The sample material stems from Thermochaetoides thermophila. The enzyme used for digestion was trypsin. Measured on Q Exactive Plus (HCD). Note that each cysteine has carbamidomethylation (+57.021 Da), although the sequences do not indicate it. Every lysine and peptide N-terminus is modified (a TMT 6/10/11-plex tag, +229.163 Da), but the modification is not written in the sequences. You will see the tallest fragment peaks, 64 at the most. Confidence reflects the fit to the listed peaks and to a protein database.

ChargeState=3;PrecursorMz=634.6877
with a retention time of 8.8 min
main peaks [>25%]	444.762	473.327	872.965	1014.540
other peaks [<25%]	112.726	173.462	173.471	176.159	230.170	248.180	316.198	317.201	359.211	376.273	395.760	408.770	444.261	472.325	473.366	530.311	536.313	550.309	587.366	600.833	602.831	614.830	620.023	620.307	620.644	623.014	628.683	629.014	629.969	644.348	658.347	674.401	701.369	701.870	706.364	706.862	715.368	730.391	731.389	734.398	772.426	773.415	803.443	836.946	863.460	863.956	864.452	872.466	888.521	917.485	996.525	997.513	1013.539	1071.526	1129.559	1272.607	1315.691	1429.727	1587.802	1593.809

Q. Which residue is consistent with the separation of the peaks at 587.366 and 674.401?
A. The separation is 87.035, consistent with serine (S) at residue mass 87.032.

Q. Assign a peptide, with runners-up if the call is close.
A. {"EGKDPNESNPK": 0.99}

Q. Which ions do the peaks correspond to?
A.
230.17	tag ion
359.21	b1
376.27	y1
444.76	b4^2
473.33	y2
530.31	int(GKD)
550.31	b6^2
587.37	y3
614.83	b7^2
628.68	precursor-H2O^3
629.01	precursor-NH3^3
658.35	b8^2
674.40	y4
706.36	b9-H2O^2
706.86	b9-H2O^2 isotope
715.37	b9^2
772.43	y10^2
803.44	y5
888.52	b4
917.49	y6
996.53	y7-H2O
997.51	y7-NH3
1014.54	y7
1129.56	y8
1315.69	b8
1429.73	b9

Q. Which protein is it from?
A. Uncharacterized protein (CTHT_0055590, G0SC19, Chaetomium thermophilum), residues 160 to 170.

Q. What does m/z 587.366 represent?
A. The identity of the m/z 587.366 peak is y3: the last 3 residues (NPK), charge 1+.

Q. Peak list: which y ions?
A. y1, y2, y3, y4, y5, y6, y7, y8 and y10.

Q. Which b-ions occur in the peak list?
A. b1, b4, b6, b7, b8 and b9.